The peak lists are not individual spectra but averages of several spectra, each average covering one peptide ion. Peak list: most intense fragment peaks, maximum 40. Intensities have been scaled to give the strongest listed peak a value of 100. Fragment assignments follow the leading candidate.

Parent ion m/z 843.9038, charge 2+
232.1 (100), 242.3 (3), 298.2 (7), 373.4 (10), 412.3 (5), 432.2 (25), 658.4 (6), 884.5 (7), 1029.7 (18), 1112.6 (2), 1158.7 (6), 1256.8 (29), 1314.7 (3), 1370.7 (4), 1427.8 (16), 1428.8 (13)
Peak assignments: [(373.4, "y3"), (1029.7, "y9"), (1158.7, "y10"), (1370.7, "y12"), (1427.8, "y13"), (432.2, "b4"), (658.4, "b6"), (1314.7, "b12"), (232.1, "a2"), (1428.8, "y13 13C")]
Ranked matches:
  C(+57.02)VGDPEANEENVILK [probable]
PTMs: carbamidomethylation on C1; Theoretical neutral mass: 1685.7931 Da; Backbone bonds with an ion: 6 of 14; Order not fixed by the main ion series: C1-V2, A7-V12, I13-K15

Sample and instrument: Sample: Zea mays. Method used for fragmentation: HCD. Fragments were measured at unit resolution, so match them within 0.5 m/z.